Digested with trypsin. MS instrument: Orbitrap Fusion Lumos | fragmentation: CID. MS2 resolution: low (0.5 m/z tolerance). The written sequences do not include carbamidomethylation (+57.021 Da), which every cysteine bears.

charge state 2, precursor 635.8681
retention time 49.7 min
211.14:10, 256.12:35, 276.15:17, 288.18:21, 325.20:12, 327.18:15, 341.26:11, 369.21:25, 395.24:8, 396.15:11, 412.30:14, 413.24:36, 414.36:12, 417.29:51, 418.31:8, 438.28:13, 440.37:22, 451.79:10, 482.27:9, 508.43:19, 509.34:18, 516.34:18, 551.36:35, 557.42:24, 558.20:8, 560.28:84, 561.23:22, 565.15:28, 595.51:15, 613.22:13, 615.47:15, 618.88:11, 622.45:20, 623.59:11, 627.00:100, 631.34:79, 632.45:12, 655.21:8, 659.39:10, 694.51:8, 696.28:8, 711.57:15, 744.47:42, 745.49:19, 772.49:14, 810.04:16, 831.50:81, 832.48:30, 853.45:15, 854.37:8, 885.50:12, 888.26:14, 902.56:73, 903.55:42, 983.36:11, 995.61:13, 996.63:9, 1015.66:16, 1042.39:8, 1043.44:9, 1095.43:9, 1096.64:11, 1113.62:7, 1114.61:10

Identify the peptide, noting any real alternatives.
AALLASLAFHTR
How sure: 99%
Runners-up: none close

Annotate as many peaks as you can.
276.15 is y(2) | 413.24 is y(3) | 560.28 is y(4) | 631.34 is y(5) | 744.47 is y(6) | 831.50 is y(7) | 902.56 is y(8) | 451.79 is y(8)++ | 1015.66 is y(9) | 508.43 is y(9)++ | 256.12 is b(3) | 369.21 is b(4) | 440.37 is b(5) | 711.57 is b(8) | 995.61 is b(10) | 1096.64 is b(11) | 395.24 is y(3)-H2O | 885.50 is y(8)-NH3 | 622.45 is b(7)-H2O | 694.51 is b(8)-NH3 | 341.26 is a(4) | 412.30 is a(5) | 627.00 is parent-H2O++ | 414.36 is y(3) isotope | 561.23 is y(4) isotope | 632.45 is y(5) isotope | 745.49 is y(6) isotope | 832.48 is y(7) isotope | 903.55 is y(8) isotope | 996.63 is b(10) isotope